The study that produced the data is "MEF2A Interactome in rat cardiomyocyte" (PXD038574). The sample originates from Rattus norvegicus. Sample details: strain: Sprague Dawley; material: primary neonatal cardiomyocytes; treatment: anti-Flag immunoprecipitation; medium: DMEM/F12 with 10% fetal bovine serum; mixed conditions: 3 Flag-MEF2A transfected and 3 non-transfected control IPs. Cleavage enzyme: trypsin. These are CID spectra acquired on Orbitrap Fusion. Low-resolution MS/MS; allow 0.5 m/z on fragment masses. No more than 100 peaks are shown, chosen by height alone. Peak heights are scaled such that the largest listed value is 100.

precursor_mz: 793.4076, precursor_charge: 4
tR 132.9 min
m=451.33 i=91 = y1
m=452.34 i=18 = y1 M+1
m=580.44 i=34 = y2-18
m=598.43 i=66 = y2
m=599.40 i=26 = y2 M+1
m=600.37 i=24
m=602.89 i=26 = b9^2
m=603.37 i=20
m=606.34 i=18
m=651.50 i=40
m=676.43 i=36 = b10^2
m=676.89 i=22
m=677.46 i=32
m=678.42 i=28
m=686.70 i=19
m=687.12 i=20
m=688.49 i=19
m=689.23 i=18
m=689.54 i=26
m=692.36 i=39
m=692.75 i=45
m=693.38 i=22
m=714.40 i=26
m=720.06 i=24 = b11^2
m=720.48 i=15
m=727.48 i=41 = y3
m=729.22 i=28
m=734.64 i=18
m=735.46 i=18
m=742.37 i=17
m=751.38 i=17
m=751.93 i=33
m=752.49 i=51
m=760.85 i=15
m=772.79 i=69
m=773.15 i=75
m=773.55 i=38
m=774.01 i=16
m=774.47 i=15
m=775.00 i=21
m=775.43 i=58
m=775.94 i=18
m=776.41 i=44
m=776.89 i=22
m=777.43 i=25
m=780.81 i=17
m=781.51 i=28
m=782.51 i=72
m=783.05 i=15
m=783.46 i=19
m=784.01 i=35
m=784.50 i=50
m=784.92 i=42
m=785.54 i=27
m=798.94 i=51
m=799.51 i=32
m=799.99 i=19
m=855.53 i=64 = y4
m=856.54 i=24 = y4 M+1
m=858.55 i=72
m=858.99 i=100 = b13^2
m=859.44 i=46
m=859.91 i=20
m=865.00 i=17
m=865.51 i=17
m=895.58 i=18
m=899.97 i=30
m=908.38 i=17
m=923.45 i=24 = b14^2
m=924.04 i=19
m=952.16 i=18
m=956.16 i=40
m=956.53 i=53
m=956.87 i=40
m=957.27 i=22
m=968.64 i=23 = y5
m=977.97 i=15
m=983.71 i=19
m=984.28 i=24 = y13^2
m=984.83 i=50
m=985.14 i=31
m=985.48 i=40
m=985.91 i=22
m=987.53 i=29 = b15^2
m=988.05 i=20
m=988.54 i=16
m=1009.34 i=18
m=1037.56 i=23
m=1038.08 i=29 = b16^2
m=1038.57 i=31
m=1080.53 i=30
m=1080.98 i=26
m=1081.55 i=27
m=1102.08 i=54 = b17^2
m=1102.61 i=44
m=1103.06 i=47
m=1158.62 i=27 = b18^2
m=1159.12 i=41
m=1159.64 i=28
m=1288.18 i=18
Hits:
* (itraq8)-RLEGGSSNVFSMFEQTQIQEFK(itraq8) (very high, 99%)
Mods: an iTRAQ 8-plex tag on the N-terminus and an iTRAQ 8-plex tag on K22 | Chemical formula: C126[13C]14H220N36[15N]2O43S | Explained intensity: 24% | Bond coverage: 12 of 21 | Observed mass: 3169.601 Da | Residues whose order the peaks leave open: R1-V9, M12-F13